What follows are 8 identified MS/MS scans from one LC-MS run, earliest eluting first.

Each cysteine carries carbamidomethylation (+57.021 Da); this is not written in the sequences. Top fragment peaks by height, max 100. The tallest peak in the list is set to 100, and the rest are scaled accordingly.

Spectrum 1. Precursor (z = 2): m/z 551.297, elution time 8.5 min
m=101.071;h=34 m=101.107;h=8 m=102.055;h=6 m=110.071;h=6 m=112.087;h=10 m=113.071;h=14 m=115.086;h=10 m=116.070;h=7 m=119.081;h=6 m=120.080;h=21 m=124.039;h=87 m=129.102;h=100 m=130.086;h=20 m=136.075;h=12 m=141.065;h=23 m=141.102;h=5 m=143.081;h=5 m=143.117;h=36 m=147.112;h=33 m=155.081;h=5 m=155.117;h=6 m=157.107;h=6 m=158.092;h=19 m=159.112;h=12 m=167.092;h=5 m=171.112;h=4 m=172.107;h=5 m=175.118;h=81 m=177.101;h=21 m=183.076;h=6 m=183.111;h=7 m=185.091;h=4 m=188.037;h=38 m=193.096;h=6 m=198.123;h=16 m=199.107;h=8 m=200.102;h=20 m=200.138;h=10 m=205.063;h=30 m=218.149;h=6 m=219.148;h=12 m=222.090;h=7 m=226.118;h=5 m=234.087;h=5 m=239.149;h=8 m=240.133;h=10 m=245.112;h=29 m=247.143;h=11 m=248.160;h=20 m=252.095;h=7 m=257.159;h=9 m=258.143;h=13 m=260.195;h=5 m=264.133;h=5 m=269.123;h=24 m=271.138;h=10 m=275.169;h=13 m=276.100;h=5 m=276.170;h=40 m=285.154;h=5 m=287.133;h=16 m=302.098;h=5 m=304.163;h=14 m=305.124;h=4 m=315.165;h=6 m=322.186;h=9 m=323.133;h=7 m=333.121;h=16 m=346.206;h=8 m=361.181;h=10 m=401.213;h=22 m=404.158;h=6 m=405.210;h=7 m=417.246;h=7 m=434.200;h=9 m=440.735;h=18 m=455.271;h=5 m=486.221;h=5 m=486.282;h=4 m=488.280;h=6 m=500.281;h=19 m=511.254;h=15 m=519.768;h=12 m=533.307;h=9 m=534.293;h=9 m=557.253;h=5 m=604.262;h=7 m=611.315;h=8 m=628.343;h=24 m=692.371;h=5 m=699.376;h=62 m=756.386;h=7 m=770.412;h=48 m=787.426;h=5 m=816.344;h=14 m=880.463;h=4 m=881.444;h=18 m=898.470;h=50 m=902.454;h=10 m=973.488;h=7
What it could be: {"KADDALAAAQK": "90%"}
Formula: C46H80N14O17
Calculated mass: 1100.5826 Da
Observed mass: 1100.579 Da
Annotation:
101.071  immonium Q
101.107  a1+
129.102  y1-H2O+
130.086  y1-NH3+
147.112  y1+
183.111  b2-NH3+
200.138  b2+
257.159  y2-H2O+
258.143  y2-NH3+
275.169  y2+
315.165  b3+
346.206  y3+
405.210  b9-H2O++
417.246  y4+
488.280  y5+
756.386  b8+
787.426  y8+
902.454  y9+
973.488  y10+

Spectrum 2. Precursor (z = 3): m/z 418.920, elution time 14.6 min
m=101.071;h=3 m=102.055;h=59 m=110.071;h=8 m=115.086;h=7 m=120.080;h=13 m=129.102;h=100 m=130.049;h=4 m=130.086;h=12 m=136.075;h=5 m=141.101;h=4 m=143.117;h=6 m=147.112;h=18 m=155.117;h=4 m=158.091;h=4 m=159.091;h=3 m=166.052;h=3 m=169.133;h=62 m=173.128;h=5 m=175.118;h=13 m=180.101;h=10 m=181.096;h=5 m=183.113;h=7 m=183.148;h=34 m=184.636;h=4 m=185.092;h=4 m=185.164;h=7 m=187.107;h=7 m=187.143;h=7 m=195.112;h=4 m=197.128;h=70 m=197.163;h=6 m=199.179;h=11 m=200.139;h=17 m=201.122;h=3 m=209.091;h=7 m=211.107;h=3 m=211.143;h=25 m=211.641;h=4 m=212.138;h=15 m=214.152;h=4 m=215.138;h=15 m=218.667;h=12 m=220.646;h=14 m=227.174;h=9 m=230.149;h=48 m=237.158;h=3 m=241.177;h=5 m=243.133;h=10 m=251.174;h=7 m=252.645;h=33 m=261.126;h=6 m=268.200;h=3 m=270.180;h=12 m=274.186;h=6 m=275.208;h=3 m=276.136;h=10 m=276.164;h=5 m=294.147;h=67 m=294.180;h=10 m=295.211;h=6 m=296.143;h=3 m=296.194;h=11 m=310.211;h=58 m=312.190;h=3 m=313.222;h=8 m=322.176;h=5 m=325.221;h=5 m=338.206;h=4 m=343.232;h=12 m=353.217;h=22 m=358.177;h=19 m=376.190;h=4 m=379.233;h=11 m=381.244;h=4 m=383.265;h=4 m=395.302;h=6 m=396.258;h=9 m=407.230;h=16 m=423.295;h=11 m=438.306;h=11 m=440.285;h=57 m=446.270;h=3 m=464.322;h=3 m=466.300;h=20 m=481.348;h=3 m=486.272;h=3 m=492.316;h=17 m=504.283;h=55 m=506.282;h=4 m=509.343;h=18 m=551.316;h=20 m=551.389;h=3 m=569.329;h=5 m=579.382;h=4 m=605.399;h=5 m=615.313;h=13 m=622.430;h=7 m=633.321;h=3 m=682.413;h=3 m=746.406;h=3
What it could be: {"AKPVLLEPIM(ox)K": "99%"}
Formula: C58H103N13O15S
Calculated mass: 1253.7417 Da
Observed mass: 1253.738 Da
Annotation:
102.055  immonium E
129.102  y1-H2O+
130.086  y1-NH3+
147.112  y1+
183.113  b2-NH3+
200.139  b2+
220.646  y4-CH4SO++
230.149  y2-CH4SO+
252.645  y4++
276.136  y2-H2O+
294.147  y2+
310.211  int PVL
325.221  int KPV
343.232  y3-CH4SO+
358.177  int PIM(ox)
379.233  b4-NH3+
396.258  b4+
407.230  y3+
423.295  int PVLL
438.306  int KPVL
440.285  y4-CH4SO+
481.348  a5+
486.272  y4-H2O+
492.316  b5-NH3+
504.283  y4+
509.343  b5+
569.329  y5-CH4SO+
605.399  b6-NH3+
615.313  y5-H2O+
622.430  b6+
633.321  y5+
682.413  y6-CH4SO+
746.406  y6+

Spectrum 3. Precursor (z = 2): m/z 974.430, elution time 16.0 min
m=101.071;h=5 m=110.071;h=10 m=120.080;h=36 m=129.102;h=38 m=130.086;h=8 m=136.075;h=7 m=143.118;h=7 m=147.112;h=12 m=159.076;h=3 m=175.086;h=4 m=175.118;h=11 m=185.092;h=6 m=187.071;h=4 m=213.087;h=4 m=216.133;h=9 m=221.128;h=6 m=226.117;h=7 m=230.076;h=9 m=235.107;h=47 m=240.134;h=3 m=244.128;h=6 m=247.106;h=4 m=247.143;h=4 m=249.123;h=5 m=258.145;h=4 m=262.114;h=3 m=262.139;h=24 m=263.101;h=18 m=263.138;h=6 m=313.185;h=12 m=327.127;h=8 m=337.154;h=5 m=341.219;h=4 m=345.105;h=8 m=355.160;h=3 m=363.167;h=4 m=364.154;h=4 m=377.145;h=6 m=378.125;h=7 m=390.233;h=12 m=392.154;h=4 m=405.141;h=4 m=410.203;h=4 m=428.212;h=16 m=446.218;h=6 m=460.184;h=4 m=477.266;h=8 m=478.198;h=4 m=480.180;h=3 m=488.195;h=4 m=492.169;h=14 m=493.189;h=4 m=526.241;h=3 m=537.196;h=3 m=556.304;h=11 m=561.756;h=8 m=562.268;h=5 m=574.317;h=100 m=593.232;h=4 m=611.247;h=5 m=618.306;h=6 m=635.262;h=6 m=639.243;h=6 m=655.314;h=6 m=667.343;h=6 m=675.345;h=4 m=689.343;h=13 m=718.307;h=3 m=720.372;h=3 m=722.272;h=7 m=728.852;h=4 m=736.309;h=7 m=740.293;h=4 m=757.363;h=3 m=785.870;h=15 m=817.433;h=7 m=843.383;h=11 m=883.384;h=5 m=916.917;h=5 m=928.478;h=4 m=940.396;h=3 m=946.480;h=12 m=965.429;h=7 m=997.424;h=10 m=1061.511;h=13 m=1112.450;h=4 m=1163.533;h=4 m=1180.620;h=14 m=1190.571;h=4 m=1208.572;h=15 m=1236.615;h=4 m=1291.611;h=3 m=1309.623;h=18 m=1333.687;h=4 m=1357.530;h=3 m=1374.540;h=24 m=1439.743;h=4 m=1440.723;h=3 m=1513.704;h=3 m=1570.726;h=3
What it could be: {"DFDGGFTFDEKDPSKDK": "99%"}
Formula: C86H122N20O32
Calculated mass: 1946.8534 Da
Observed mass: 1946.845 Da
Annotation:
120.080  immonium F
129.102  y1-H2O+
130.086  y1-NH3+
147.112  y1+
185.092  int PS
213.087  int DP
216.133  int SK
221.128  int FT-CO
230.076  int DGG
235.107  a2+
240.134  int EK-H2O
244.128  y2-H2O+
249.123  int FT
258.145  int EK
262.139  y2+
263.101  b2+
313.185  int PSK
363.167  int GGFT
377.145  int FDGG
378.125  b3+
390.233  y3+
428.212  int KDPS
477.266  y4+
488.195  int DEKD
492.169  b5+
493.189  int TFDE
556.304  y5-H2O+
574.317  y5+
611.247  a6+
639.243  b6+
655.314  y11++
689.343  y6+
722.272  b7-H2O+
728.852  y12++
736.309  b13++
740.293  b7+
757.363  y13++
785.870  y14++
817.433  y7+
843.383  y15++
916.917  y16++
928.478  y8-H2O+
946.480  y8+
965.429  prec-H2O++
1061.511  y9+
1190.571  y10-H2O+
1208.572  y10+
1291.611  y11-H2O+
1309.623  y11+
1357.530  b12-NH3+
1374.540  b12+
1513.704  y13+
1570.726  y14+

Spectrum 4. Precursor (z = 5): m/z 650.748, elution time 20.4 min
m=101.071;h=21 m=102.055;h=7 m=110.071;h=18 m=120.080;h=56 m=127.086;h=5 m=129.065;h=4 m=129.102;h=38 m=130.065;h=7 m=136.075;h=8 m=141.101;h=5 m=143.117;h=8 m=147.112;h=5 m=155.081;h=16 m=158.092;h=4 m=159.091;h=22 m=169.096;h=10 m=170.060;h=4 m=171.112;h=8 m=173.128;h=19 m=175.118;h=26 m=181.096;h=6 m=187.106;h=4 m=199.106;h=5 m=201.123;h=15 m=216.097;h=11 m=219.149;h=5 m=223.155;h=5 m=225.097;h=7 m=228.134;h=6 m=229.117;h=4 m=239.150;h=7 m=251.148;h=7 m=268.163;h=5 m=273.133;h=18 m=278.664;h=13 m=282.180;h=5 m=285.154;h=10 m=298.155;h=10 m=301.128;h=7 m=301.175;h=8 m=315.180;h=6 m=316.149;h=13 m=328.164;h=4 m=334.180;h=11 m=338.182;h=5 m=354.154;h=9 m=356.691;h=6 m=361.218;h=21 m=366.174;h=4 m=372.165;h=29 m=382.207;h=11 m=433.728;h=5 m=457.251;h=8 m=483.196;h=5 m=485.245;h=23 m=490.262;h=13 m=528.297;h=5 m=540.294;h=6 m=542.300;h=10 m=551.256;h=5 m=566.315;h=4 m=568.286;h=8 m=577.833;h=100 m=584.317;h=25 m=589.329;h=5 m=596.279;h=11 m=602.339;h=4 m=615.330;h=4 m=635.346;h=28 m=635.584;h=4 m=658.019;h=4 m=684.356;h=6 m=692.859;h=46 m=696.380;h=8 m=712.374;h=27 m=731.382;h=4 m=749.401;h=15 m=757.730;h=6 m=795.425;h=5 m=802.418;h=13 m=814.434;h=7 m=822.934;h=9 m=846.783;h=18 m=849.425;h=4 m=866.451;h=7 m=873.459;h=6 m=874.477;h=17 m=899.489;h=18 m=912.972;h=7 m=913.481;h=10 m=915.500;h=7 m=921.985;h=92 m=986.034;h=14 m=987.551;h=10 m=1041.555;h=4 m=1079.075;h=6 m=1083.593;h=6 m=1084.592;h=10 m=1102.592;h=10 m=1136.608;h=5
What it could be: {"FSHLVQPGLNWKPTFIDDVRPVNVESVR": "99%"}
Formula: C149H229N41O41
Calculated mass: 3248.7095 Da
Observed mass: 3248.704 Da
Annotation:
101.071  immonium Q
102.055  immonium E
110.071  immonium H
120.080  immonium F
127.086  int PG-CO
143.117  int GL-CO
155.081  int PG
158.092  y1-NH3+
159.091  immonium W
169.096  int SV-H2O
171.112  int GL
175.118  y1+
181.096  int PT-H2O
187.106  int SV
199.106  int PT
201.123  int ID-CO
223.155  int HL-CO
225.097  int SH
228.134  int VQ
229.117  int ID
251.148  int HL
268.163  int PGL
273.133  int NW-CO
285.154  int GLN
301.128  int NW
315.180  int WK
316.149  int VES
338.182  int SHL
354.154  b3-H2O+
356.691  b6++
361.218  y3+
372.165  b3+
382.207  int VQPG
433.728  b8++
457.251  a4+
485.245  b4+
490.262  y4+
528.297  y9++
568.286  int PGLNW
577.833  y10++
584.317  b5+
589.329  y5+
635.346  y11++
692.859  y12++
696.380  int PGLNWK
712.374  b6+
749.401  y13++
757.730  y19+++
795.425  y20+++
814.434  y21+++
822.934  y14++
846.783  y22+++
849.425  b8-NH3+
866.451  b8+
873.459  y15++
899.489  y8+
912.972  y16-H2O++
913.481  y16-H2O++ M+1
921.985  y16++
986.034  y17++
1079.075  y18++

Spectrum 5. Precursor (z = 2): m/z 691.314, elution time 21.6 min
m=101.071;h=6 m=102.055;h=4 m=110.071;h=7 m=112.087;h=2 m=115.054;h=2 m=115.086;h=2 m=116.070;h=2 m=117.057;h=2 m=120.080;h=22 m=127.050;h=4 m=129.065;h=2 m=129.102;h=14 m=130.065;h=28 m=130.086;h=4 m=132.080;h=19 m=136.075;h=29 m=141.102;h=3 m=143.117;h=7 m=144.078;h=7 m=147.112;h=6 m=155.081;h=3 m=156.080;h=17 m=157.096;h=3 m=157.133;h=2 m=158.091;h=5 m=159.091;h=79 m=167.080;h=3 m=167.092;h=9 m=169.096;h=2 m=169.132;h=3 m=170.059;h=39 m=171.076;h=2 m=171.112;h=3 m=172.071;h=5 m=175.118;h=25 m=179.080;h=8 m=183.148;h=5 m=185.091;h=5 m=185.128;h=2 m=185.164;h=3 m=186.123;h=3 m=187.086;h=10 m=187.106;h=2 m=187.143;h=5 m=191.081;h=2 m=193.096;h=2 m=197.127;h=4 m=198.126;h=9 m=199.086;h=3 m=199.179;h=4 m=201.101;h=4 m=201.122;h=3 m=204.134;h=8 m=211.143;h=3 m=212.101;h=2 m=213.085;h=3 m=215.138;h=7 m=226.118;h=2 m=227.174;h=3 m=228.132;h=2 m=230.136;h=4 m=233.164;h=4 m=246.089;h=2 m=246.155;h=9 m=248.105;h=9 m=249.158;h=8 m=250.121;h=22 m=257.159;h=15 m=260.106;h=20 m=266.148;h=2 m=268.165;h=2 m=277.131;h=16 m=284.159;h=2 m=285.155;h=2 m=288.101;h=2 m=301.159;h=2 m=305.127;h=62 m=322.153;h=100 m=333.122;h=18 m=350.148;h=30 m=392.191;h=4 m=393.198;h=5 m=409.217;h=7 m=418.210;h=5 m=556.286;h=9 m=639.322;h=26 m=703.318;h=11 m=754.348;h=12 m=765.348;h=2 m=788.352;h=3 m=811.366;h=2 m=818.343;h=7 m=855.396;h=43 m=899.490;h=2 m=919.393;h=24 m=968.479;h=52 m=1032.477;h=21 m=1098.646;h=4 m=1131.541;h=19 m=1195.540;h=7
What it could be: {"WYITDM(ox)FYAR": "99%"}
Formula: C66H88N14O17S
Calculated mass: 1380.6173 Da
Observed mass: 1380.613 Da
Annotation:
112.087  immonium R-NH3
120.080  immonium F
136.075  immonium Y
158.091  y1-NH3+
159.091  immonium W
175.118  y1+
246.155  y2+
322.153  a2+
350.148  b2+
392.191  y3-NH3+
409.217  y3+
556.286  y4+
639.322  y5-CH4SO+
703.318  y5+
754.348  y6-CH4SO+
818.343  y6+
855.396  y7-CH4SO+
919.393  y7+
968.479  y8-CH4SO+
1032.477  y8+
1131.541  y9-CH4SO+
1195.540  y9+

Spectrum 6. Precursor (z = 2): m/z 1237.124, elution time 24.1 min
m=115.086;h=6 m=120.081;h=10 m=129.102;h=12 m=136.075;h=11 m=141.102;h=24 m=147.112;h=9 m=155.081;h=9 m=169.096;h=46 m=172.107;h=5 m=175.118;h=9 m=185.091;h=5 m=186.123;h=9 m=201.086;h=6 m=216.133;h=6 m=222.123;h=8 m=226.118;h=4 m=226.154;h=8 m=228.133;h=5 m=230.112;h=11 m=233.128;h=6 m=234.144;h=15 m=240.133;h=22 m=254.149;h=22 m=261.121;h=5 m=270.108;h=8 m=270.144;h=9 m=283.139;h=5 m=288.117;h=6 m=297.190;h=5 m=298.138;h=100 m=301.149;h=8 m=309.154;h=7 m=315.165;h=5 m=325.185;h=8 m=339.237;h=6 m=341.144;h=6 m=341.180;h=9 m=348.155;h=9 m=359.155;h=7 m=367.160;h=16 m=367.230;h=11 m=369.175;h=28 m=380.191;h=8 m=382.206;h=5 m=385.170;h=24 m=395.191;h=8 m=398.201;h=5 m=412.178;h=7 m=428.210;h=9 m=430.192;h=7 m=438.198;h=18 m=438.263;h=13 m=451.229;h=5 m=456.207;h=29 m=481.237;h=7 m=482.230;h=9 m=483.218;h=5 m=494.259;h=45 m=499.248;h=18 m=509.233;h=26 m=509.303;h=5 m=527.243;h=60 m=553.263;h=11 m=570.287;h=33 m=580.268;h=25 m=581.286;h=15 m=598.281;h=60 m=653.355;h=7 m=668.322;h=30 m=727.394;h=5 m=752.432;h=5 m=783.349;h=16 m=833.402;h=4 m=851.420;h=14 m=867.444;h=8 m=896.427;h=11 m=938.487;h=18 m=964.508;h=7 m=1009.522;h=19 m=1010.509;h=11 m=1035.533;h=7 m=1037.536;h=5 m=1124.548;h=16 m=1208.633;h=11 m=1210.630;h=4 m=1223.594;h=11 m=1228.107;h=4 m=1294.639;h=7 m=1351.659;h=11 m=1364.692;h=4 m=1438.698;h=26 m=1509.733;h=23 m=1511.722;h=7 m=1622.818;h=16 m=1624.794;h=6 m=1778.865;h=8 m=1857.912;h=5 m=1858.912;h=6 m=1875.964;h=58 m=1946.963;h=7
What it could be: {"APAESAAPGVLASGAVDLIDSSPYSK": "99%"}
Formula: C108H173N27O39
Calculated mass: 2472.2384 Da
Observed mass: 2472.233 Da
Annotation:
129.102  y1-H2O+
136.075  immonium Y
141.102  a2+
147.112  y1+
155.081  int PG
169.096  b2+
185.091  int SP
201.086  int AE
216.133  y2-H2O+
222.123  b3-H2O+
226.118  int APG
228.133  int GAV
230.112  int SAA
233.128  int PY-CO
234.144  y2+
240.133  b3+
254.149  int PGV
261.121  int PY
270.108  int AES-H2O
288.117  int AES
298.138  int PAE
315.165  int SGAV
325.185  int APGV
341.180  a4+
348.155  int SPY
359.155  int AESA
367.230  int PGVL
369.175  b4+
385.170  int PAES
428.210  a5+
438.198  b5-H2O+
456.207  b5+
494.259  y4+
499.248  a6+
509.233  b6-H2O+
527.243  b6+
570.287  a7+
580.268  b7-H2O+
581.286  y5+
598.281  b7+
668.322  y6+
783.349  y7+
833.402  b10-H2O+
851.420  b10+
896.427  y8+
938.487  y19++
964.508  b11+
1009.522  y9+
1035.533  b12+
1124.548  y10+
1223.594  y11+
1228.107  prec-H2O++
1294.639  y12+
1351.659  y13+
1438.698  y14+
1509.733  y15+
1622.818  y16+
1875.964  y19+

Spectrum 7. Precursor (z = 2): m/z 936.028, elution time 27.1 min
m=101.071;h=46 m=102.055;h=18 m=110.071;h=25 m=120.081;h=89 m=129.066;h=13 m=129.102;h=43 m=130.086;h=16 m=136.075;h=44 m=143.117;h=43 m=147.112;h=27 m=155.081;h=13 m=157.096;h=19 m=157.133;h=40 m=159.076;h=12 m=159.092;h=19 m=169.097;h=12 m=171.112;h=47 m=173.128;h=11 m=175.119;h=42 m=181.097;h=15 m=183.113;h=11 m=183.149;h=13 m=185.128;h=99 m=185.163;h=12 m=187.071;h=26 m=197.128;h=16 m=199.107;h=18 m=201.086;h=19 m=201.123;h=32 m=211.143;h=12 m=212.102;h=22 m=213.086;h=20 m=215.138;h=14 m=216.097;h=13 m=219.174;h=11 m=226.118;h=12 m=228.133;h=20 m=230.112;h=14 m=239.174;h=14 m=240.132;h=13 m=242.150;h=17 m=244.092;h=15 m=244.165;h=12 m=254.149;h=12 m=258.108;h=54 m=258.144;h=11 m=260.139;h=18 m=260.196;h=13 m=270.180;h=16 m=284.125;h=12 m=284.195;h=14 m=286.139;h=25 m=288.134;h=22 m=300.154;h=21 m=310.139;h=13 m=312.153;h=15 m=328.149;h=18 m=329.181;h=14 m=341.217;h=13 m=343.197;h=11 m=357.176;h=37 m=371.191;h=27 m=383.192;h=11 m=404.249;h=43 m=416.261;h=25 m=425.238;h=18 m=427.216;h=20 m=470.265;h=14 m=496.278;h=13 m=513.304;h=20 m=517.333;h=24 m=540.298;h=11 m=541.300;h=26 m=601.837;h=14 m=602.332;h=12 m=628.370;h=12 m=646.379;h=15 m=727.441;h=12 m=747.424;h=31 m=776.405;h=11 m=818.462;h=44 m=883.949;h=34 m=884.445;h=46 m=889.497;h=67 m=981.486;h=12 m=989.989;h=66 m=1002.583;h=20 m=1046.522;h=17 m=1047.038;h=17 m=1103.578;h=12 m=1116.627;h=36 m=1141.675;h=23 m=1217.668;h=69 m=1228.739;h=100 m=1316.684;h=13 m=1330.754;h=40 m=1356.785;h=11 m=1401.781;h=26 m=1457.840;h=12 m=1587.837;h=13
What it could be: {"LAVGEALTNLAATEIGSLK": "99%"}
Formula: C82H143N21O28
Calculated mass: 1870.0411 Da
Observed mass: 1870.041 Da
Annotation:
102.055  immonium E
129.102  y1-H2O+
130.086  y1-NH3+
147.112  y1+
157.133  a2+
185.128  b2+
228.133  int AVG
240.132  int IGS-H2O
258.108  int GEA
258.144  int IGS
260.196  y2+
284.195  b3+
286.139  int VGE
300.154  int EIG
329.181  int LTN
341.217  b4+
357.176  int AVGE
371.191  int GEAL
404.249  y4+
470.265  b5+
513.304  a6+
517.333  y5+
541.300  b6+
628.370  y6-H2O+
646.379  y6+
747.424  y7+
818.462  y8+
889.497  y9+
1002.583  y10+
1116.627  y11+
1217.668  y12+
1330.754  y13+
1401.781  y14+
1587.837  y16+

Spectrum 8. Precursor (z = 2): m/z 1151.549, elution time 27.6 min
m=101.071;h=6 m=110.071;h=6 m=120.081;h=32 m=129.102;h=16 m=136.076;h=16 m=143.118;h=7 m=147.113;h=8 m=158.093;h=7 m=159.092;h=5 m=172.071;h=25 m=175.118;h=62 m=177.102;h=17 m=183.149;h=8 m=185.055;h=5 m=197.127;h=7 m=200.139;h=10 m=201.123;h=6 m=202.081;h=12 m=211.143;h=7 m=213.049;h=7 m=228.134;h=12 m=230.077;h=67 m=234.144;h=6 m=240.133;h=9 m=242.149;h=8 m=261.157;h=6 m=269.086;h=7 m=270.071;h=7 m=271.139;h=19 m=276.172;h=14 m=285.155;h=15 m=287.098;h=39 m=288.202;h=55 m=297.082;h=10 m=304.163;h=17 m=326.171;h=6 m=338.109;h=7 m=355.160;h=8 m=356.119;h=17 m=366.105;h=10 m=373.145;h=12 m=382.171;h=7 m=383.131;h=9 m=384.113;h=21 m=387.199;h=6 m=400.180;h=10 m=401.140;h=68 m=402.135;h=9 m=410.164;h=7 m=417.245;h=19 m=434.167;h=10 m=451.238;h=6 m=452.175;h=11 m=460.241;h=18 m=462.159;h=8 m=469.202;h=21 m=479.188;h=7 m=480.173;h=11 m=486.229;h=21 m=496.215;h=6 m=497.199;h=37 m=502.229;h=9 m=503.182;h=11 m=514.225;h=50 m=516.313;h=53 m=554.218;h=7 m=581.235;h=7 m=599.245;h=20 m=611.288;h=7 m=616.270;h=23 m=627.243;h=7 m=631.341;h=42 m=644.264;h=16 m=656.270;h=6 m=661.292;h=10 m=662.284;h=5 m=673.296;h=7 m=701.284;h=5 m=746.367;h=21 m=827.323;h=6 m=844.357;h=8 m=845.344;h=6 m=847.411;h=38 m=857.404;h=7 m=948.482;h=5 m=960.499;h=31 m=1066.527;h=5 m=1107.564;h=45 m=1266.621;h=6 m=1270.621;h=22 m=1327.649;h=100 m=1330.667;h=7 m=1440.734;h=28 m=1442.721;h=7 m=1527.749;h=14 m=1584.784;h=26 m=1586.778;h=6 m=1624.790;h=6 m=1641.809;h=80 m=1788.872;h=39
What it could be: {"NDGNLFGGSIGYFLTDDVELR": "99%"}
Formula: C102H152N26O35
Calculated mass: 2301.0913 Da
Observed mass: 2301.083 Da
Annotation:
120.081  immonium F
136.076  immonium Y
158.093  y1-NH3+
172.071  int GN
175.118  y1+
200.139  int NL-CO
201.123  int SI
202.081  a2+
213.049  b2-NH3+
228.134  int NL
230.077  b2+
261.157  int LF
269.086  b3-H2O+
270.071  b3-NH3+
285.155  int GNL
287.098  b3+
288.202  y2+
373.145  a4+
383.131  b4-H2O+
384.113  b4-NH3+
400.180  int DGNL
401.140  b4+
417.245  y3+
486.229  a5+
496.215  b5-H2O+
497.199  b5-NH3+
514.225  b5+
516.313  y4+
631.341  y5+
644.264  b6-NH3+
661.292  b6+
701.284  b7-NH3+
746.367  y6+
844.357  b9-H2O+
845.344  b9-NH3+
847.411  y7+
960.499  y8+
1107.564  y9+
1270.621  y10+
1327.649  y11+
1440.734  y12+
1584.784  y14+
1624.790  y15-NH3+
1641.809  y15+
1788.872  y16+

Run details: The protein sample was treated with trypsin for digestion. Acquired on Q Exactive HF with HCD.